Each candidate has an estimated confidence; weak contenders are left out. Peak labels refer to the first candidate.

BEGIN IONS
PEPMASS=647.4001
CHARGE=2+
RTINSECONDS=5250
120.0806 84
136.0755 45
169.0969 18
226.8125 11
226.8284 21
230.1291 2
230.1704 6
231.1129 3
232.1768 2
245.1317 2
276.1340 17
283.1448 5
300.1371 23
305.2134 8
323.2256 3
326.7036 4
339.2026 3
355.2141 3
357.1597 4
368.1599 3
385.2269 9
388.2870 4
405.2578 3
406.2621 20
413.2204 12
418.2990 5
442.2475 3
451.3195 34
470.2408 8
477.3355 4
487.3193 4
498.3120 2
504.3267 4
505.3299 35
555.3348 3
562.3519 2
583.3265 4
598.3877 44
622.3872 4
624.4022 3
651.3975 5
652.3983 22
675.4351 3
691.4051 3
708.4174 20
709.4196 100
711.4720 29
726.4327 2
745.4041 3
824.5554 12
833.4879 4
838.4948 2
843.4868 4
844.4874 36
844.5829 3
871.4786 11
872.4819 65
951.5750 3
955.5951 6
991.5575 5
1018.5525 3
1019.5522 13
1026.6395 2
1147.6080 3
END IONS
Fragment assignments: imm F = 120.0806, y2 = 598.3877, y1 = 451.3195, y3 = 711.4720, int(PAM) = 300.1371, y4 = 824.5554, int(IPAM) = 413.2204, whole tag = 305.2134, b5 = 470.2408, y5 = 955.5951, b8 = 843.4868, b6 = 583.3265, a6 = 555.3348, a5 = 442.2475, b4 = 339.2026, y7^2 = 562.3519, y6 = 1026.6395
Suggested sequence: GIPAMLLFK[TMTpro] - very high, 99%
Theoretical neutral mass: 1292.7851 Da; Share of listed intensity explained: 34%; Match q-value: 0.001; Measured neutral mass: 1292.786 Da; Order not shown by the fragments: G1-I2

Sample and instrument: The proteins had been digested by trypsin. Mass spectrometer: Orbitrap Fusion Lumos.